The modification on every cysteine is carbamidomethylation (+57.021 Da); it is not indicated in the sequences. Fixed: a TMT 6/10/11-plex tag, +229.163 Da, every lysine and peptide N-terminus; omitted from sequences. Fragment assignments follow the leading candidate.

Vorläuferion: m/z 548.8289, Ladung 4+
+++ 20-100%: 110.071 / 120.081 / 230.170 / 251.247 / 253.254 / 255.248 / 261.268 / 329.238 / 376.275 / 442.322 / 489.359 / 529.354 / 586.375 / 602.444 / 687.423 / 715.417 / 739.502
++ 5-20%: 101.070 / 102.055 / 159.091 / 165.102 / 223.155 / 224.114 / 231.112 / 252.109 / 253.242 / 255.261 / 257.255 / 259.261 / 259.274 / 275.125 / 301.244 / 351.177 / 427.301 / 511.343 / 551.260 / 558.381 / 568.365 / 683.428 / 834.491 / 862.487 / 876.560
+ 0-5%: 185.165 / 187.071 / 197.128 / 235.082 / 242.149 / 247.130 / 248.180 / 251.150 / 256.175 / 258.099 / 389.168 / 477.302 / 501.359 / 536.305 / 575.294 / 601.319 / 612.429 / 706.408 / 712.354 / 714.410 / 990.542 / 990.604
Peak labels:
376.275  y1 +K
489.359  y2 +L
602.444  y3 +L
739.502  y4 +H
876.560  y5 +H
990.604  y6 +N
329.238  b1 +V
442.322  b2 +L
529.354  b3 +S
586.375  b4 +G
715.417  b5 +E
862.487  b6 +F
990.542  b7 +Q
511.343  b3-H2O
568.365  b4-H2O
301.244  a1
501.359  a3
558.381  a4
687.423  a5
834.491  a6
187.071  internal GE
223.155  internal HL-CO
224.114  internal NH-CO
242.149  internal QI
247.130  internal HH-CO
251.150  internal HL
252.109  internal NH
275.125  internal HH
351.177  internal VNH
389.168  internal NHH
101.070  immonium Q
102.055  immonium E
110.071  immonium H
120.081  immonium F
230.170  tag ion
Possible sequences:
  VLSGEFQIVNHHLLK (high, 99%)
Calculated mass: 2191.2883 Da | Matched intensity: 73% | Bond coverage: 13 of 14 | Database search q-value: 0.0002 | Protein match: Ribonucleoside-diphosphate reductase subunit M1 (MGAL_10B016228, A0A8B6FGC7) | Position in protein: 267-281 | Organism: Mytilus galloprovincialis | Order not shown by the fragments: I8-V9

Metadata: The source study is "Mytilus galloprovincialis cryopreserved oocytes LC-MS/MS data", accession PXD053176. Sample from Mytilus galloprovincialis. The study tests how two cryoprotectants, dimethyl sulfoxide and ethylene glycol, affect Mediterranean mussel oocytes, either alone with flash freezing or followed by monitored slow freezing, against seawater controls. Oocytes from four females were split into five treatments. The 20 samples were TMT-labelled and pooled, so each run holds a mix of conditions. Sample conditions: material: oocytes; multiplexed conditions: seawater control, DMSO 1.5 M, ethylene glycol 1.5 M, each cryoprotectant with flash freezing or monitored slow freezing; fraction: 7. Protein cleavage by trypsin. MS/MS acquired on LTQ Orbitrap Elite.